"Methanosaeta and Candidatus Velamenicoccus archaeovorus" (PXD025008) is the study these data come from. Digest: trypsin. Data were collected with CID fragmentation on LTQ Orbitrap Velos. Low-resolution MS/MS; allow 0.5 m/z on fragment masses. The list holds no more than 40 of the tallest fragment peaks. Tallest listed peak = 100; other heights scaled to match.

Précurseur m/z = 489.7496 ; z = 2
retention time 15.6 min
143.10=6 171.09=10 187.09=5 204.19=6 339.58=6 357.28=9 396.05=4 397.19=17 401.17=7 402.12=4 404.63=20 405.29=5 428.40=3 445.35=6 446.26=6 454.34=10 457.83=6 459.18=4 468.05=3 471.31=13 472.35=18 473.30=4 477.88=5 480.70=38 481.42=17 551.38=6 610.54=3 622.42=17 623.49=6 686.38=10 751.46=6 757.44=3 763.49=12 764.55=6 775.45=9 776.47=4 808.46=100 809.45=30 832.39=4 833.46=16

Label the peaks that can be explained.
204.19 [y2] | 551.38 [y5] | 622.42 [y6] | 751.46 [y7] | 808.46 [y8] | 404.63 [y8^2] | 454.34 [y9^2] | 171.09 [b2] | 357.28 [b4] | 428.40 [b5] | 775.45 [b8] | 832.39 [b9] | 187.09 [y2-NH3] | 757.44 [b8-H2O] | 480.70 [parent-H2O^2] | 623.49 [y6 M+1] | 776.47 [b8 M+1] | 809.45 [y8 M+1]

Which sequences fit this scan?
1. AVGEAM(ox)SIGK: 0.99

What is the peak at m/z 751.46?
The ion y7 accounts for m/z 751.46: the last 7 residues (EAMSIGK), charge 1+.

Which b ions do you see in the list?
b2, b4, b5, b8 and b9.

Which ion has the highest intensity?
m/z 808.46 is due to y8, that is, the last 8 residues (GEAMSIGK), charge 1+.

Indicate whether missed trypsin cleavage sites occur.
No missed cleavages.